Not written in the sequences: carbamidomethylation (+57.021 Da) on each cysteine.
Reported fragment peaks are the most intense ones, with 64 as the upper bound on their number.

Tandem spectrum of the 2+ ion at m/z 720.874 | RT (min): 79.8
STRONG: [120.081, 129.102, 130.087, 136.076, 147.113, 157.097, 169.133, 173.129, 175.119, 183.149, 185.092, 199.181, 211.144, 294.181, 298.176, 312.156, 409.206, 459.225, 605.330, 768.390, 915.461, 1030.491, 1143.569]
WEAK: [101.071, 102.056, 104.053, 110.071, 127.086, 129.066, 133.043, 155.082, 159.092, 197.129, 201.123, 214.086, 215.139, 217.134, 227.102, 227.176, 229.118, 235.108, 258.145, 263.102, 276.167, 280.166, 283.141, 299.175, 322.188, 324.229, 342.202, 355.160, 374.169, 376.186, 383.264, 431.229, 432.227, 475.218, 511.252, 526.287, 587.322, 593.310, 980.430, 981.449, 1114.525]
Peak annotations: y1 (147.113); y2 (294.181); y3 (409.206); y5 (605.330); y6 (768.390); y7 (915.461); y8 (1030.491); y9 (1143.569); b2 (185.092); b3 (298.176); b5 (526.287); y1-H2O (129.102); y1-NH3 (130.087); y5-H2O (587.322); y6-NH3²⁺ (376.186); b3-H2O (280.166); a2 (157.097); int PV-CO (169.133); int PI-CO (183.149); int PV (197.129); int II-CO (199.181); int ID-CO (201.123); int PI (211.144); int II (227.176); int ID (229.118); int DF-CO (235.108); int DF (263.102); int PVD (312.156); int PII (324.229); int IID (342.202); int PVDF (459.225); int YPVD (475.218); immonium F (120.081); immonium Y (136.076)
Leading candidate: SPIIDFYPVDFK
Confidence: 0.99
Chemical formula: C71H101N13O19; Source protein: CCHC-type domain-containing protein (DPMN_097485, A0A9D4R4S6); Position in protein: 646-657; Residues whose order the peaks leave open: S1-P2, P8-V9

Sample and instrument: The specimen is from Dreissena polymorpha. Digestion was done with trypsin. Measurements were performed with Q Exactive HF as the instrument.